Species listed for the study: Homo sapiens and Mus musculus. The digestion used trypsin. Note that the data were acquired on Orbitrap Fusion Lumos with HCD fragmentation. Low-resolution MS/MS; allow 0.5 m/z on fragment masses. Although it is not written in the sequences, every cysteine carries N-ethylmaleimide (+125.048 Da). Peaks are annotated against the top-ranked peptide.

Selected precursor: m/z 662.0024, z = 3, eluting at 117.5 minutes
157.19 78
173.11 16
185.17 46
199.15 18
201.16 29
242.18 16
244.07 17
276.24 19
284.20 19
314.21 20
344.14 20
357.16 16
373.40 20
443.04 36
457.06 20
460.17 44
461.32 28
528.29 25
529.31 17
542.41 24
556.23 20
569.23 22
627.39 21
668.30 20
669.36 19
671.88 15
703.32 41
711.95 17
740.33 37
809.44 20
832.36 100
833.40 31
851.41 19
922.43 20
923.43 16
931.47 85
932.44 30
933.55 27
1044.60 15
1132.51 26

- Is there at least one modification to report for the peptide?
  None to report.

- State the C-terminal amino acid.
  It is lysine (K).

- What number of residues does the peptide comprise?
  Peptide length = 17 residues.

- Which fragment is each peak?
  832.36 -> y7 | 931.47 -> y8 | 157.19 -> a2 | 185.17 -> b2 | 460.17 -> y4 | 703.32 -> y6 | 740.33 -> b6 | 833.40 -> y7 13C | 932.44 -> y8 13C | 627.39 -> b5 | 556.23 -> y5-H2O | 922.43 -> b8-H2O | 284.20 -> b3 | 1044.60 -> y9

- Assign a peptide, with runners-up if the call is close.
  - AIVDCIISIVEENPESK [0.99]